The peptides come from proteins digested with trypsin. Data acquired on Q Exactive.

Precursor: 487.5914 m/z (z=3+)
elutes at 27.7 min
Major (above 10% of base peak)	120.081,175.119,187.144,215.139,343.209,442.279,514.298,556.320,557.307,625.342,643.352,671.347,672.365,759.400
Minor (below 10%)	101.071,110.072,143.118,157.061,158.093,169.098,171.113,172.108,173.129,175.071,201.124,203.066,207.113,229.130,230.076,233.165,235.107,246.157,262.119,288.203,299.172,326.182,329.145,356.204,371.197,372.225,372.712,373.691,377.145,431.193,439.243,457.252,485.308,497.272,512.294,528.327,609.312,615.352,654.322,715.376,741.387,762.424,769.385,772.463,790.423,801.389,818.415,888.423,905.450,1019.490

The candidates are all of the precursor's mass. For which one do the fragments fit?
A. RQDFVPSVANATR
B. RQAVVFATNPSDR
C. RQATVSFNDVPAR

C; RQATVSFNDVPAR. Counting the matched b and y ions gives 1 for A, 2 for B and 16 for C.

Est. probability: 99%
Ions assigned:
Imm-Q	101.071
Imm-F	120.081
y1-NH3+	158.093
int. PA	169.098
y3++	172.108
int. TV-CO	173.129
y1+	175.119
int. TV	201.124
int. SF-CO	207.113
b4++	229.130
int. ND	230.076
int. SF	235.107
y2+	246.157
int. FN	262.119
y3-NH3+	326.182
int. NDV	329.145
y3+	343.209
b3+	356.204
int. FND	377.145
b4-H2O+	439.243
y4+	442.279
b4+	457.252
a5+	528.327
b5+	556.320
y5+	557.307
b6-H2O+	625.342
b6+	643.352
y6-NH3+	654.322
y6+	671.347
a7+	762.424
b7+	790.423
y7-NH3+	801.389
y7+	818.415
y8-NH3+	888.423
y8+	905.450
b9+	1019.490